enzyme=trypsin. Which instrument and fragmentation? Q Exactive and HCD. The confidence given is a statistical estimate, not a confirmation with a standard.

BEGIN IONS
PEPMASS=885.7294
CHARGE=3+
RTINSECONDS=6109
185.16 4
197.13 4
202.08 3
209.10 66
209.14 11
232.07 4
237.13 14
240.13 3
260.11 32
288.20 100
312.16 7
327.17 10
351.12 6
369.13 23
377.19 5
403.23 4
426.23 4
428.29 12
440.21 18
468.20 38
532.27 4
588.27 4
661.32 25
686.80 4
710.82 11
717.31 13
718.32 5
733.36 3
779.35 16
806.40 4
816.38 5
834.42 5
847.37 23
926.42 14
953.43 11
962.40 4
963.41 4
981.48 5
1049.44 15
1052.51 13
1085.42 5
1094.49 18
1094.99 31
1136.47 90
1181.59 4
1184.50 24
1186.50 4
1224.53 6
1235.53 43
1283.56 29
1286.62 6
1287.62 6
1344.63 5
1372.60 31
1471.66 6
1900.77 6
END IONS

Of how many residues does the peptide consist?
Peptide length = 23 residues.

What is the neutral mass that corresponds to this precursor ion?
Neutral mass: 2654.166 Da; formula: (m/z − 1.00728) × 3.

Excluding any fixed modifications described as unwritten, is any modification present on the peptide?
Yes. Modification(s): carbamidomethylation on C3 and deamidation on N16.

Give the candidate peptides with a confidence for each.
HAC(cam)VPVDFEEVHVSSN(deam)ADEEDIR, 99%

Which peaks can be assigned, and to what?
y2 at 288.20, y3 at 403.23, y4 at 532.27, y5 at 661.32, y7 at 847.37, y8 at 962.40, y9 at 1049.44, y10 at 1136.47, y11 at 1235.53, y12 at 1372.60, y12²⁺ at 686.80, y13 at 1471.66, y19²⁺ at 1094.49, b2 at 209.10, b3 at 369.13, b4 at 468.20, b7 at 779.35, b8 at 926.42, b10 at 1184.50, b11 at 1283.56, b12²⁺ at 710.82, b3-H2O at 351.12, a4 at 440.21, internal VP at 197.13, internal VH-CO at 209.14, internal AC(cam) at 232.07, internal VH at 237.13, internal PVD at 312.16, internal PVDFE at 588.27, internal PVDFEE at 717.31, y8 isotope at 963.41, y19²⁺ isotope at 1094.99

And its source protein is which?
Isocitrate dehydrogenase [NAD] subunit gamma 1, mitochondrial (Idh3g, P70404), residues 79 to 101.